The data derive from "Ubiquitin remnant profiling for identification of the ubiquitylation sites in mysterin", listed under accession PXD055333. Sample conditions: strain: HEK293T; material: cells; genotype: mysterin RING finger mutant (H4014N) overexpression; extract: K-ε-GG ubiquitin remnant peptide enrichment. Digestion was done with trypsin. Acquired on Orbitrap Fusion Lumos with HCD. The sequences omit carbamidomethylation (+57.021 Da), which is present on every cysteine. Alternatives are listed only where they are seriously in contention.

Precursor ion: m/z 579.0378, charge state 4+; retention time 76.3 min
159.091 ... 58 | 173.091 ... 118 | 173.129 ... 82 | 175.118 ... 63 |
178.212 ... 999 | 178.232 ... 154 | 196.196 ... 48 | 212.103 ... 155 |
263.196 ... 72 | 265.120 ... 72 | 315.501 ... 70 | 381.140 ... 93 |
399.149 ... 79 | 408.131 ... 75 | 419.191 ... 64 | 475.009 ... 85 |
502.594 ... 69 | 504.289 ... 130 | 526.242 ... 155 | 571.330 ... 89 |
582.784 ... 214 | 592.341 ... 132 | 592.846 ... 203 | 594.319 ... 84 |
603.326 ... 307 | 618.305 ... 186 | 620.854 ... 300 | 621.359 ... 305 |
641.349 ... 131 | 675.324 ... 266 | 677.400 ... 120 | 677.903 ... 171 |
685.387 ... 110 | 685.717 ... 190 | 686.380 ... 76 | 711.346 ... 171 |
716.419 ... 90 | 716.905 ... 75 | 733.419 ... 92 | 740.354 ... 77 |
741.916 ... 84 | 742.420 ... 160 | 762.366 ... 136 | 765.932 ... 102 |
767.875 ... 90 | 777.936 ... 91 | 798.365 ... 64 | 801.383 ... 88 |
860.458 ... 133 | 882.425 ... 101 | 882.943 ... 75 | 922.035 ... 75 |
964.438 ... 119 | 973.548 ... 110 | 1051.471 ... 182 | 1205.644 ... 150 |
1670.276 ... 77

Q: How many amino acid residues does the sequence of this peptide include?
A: Residues: 19.

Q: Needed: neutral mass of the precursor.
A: That works out to 2312.122 Da: (m/z − 1.00728) × 4.

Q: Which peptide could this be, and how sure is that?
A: TATYITELANALSYCHSK(+114.04)R
Confidence in the match: confident

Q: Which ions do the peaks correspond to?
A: 675.324 is y10++ | 582.784 is y8++ | 618.305 is y9++ | 1051.471 is y7 | 526.242 is y7++ | 762.366 is b7-H2O | 641.349 is y4 | 504.289 is y3 | 964.438 is y6 | 173.091 is b2 | 882.425 is y14++ | 801.383 is y5 | 419.191 is b4-H2O | 175.118 is y1